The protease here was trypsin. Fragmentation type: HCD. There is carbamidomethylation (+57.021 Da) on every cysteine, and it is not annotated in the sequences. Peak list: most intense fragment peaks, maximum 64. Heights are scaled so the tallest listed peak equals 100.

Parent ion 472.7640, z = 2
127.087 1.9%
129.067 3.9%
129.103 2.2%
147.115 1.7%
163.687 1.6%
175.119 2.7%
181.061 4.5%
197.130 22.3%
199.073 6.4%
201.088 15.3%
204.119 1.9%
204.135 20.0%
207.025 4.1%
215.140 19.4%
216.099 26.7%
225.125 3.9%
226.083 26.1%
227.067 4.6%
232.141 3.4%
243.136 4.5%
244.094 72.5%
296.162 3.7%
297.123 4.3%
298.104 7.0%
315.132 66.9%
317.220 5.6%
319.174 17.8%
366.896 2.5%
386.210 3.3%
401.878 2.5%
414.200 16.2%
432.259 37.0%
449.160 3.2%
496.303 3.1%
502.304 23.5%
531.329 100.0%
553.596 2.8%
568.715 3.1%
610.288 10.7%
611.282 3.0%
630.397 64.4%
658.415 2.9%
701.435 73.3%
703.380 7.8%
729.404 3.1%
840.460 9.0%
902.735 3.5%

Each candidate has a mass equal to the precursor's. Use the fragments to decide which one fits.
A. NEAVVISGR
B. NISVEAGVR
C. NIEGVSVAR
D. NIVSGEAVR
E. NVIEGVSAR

Answer: A, NEAVVISGR.

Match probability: 99%
Peak identities: 175.119 [y1] | 201.088 [EA internal] | 216.099 [a2] | 226.083 [b2-H2O] | 227.067 [b2-NH3] | 232.141 [y2] | 244.094 [b2] | 297.123 [b3-H2O] | 298.104 [b3-NH3] | 315.132 [b3] | 319.174 [y3] | 414.200 [b4] | 432.259 [y4] | 531.329 [y5] | 630.397 [y6] | 701.435 [y7]